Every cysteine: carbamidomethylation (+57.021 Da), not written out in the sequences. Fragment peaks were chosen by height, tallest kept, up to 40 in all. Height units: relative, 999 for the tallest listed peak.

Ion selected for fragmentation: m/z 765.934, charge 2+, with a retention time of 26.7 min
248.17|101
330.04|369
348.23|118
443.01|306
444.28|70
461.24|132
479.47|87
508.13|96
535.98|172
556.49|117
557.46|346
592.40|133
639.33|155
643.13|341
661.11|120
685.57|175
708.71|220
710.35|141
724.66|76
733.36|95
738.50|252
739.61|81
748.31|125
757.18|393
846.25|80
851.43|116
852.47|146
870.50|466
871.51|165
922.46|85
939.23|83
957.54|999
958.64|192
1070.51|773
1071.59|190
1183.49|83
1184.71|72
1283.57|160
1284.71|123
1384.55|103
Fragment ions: y2+ +TK at 248.17; y5+ +PIV at 557.46; y6+ +K at 685.57; y8+ +GQ at 870.50; y9+ +S at 957.54; y9++ at 479.47; y10+ +I at 1070.51; y10++ at 535.98; y11+ +I at 1183.49; y11++ at 592.40; y12++ +T at 643.13; y13++ +M at 708.71; b3+ +DMT at 348.23; b4+ +I at 461.24; b6+ +IS at 661.11; b8+ +GQ at 846.25; b12+ at 1283.57; b13+ +T at 1384.55; y8-H2O+ at 852.47; b3-H2O+ at 330.04; b4-H2O+ at 443.01; b4-NH3+ at 444.28; prec-H2O++ at 757.18; y8+ isotope at 871.51; y9+ isotope at 958.64
Interpretation: DMTIISGQKPIVTK [secure]
Molecular formula: C67H119N17O21S
Calculated monoisotopic mass: 1529.8487 Da
Share of listed intensity explained: 78%
Bond coverage: 10 of 13
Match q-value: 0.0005
Protein: Large ribosomal subunit protein uL5 (rplE, A0A136WCU0)
Residues: 56-69
Residues whose order the peaks leave open: G7-Q8, P10-V12

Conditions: Species listed for the study: Acetobacterium wieringae and Anaerotignum neopropionicum DSM 3847. Digestion was done with trypsin. Acquisition: CID on LTQ Orbitrap. Fragment masses are of low resolution, good to about 0.5 m/z.